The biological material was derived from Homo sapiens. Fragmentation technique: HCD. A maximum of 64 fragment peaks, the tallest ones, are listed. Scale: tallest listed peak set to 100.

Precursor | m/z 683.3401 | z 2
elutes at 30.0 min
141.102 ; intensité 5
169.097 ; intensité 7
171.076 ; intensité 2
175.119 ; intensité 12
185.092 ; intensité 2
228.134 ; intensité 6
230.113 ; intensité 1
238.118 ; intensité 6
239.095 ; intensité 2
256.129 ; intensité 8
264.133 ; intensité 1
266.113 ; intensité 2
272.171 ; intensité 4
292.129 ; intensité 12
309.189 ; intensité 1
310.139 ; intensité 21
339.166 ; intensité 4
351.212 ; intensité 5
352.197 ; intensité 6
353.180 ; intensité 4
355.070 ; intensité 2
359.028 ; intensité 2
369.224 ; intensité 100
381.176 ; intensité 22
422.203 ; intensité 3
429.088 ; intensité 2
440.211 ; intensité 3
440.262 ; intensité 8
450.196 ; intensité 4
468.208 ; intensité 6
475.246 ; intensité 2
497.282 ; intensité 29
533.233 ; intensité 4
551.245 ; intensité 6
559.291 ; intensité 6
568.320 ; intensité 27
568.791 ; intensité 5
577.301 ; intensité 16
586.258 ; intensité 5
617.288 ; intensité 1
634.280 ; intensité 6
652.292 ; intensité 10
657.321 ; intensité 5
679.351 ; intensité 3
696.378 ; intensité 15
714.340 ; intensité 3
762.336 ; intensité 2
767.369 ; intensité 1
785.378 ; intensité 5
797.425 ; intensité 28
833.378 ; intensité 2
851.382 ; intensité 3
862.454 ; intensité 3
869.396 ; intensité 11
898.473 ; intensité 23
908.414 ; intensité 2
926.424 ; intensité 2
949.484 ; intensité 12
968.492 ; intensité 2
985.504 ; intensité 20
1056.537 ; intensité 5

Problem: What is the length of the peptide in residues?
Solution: 14 residues.

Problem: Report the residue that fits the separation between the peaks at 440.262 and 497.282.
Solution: Here the gap is 57.020, a match for glycine (G) with its residue mass of 57.021.

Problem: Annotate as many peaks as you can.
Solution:
* 141.102 = internal-PA-CO
* 169.097 = internal-PA
* 175.119 = y1
* 185.092 = a2
* 230.113 = internal-TQ
* 238.118 = internal-PAS-H2O
* 256.129 = internal-PAS
* 272.171 = y2
* 292.129 = b3-H2O
* 310.139 = b3
* 351.212 = y3-H2O
* 352.197 = y3-NH3
* 353.180 = a4
* 369.224 = y3
* 381.176 = b4
* 440.211 = a5
* 440.262 = y4
* 450.196 = b5-H2O
* 468.208 = b5
* 497.282 = y5
* 551.245 = b6-H2O
* 568.320 = y6
* 568.791 = y12-NH3++
* 577.301 = y12++
* 652.292 = b7-H2O
* 679.351 = y7-NH3
* 696.378 = y7
* 797.425 = y8
* 851.382 = b9-H2O
* 869.396 = b9
* 898.473 = y9
* 908.414 = b10-H2O
* 926.424 = b10
* 985.504 = y10
* 1056.537 = y11

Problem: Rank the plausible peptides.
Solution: (pyro)-QTPASTTQAGAPPR - 99%

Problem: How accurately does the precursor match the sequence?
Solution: From the calculated m/z, 683.3415, an error of -2.0 ppm follows.

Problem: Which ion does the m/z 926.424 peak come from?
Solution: The m/z 926.424 peak is b10, meaning the first 10 residues (QTPASTTQAG), charge 1+.

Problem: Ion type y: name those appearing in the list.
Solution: y1, y2, y3, y4, y5, y6, y7, y8, y9, y10, y11 and y12.

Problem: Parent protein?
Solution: Calpastatin (CAST, P20810), residues 545 to 558.